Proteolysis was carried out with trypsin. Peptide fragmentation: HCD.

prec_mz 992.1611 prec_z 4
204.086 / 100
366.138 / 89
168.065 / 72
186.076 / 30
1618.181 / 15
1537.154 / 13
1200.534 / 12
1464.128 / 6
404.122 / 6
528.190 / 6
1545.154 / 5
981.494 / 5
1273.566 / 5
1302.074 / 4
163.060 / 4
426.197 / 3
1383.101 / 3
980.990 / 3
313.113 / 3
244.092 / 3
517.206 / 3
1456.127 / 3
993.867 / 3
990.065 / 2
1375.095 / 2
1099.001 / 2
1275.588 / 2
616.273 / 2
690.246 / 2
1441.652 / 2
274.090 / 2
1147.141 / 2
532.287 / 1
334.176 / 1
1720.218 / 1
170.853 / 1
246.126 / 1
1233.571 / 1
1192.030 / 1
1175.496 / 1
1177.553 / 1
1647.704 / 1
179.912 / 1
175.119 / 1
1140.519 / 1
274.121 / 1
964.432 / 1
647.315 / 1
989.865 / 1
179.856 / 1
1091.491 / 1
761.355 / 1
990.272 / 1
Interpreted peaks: 532.29 = y4 | 647.32 = y5 | 761.36 = y6 | 244.09 = b2 | 404.12 = b3 | 517.21 = b4 | 616.27 = b5 | 1647.70 = b14-H2O | 168.07 = oxonium HexNAc-2H2O | 186.08 = oxonium HexNAc-H2O | 204.09 = oxonium HexNAc | 366.14 = oxonium HexHexNAc | 528.19 = oxonium Hex2HexNAc | 1099.00 = Y0^2+ | 1200.53 = Y1^2+ | 1273.57 = Y1+Fuc^2+ | 1302.07 = Y2^2+ | 1375.10 = Y2+Fuc^2+ | 1383.10 = Y3^2+ | 1464.13 = Y4^2+ | 1545.15 = Y5^2+ | 246.13 = int(C(+57.02)I-CO) | 274.12 = int(C(+57.02)I)
Hits:
- DQC(+57.02)IVDDITYNVN(+1768.64)DTFHK (confidence 90%)
Elemental formula: C162H253N29O83S | Precursor mass error: -0.9 ppm | Intensity explained: 82% | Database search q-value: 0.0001 | Order not shown by the fragments: D1-Q2, D6-V12, T15-K18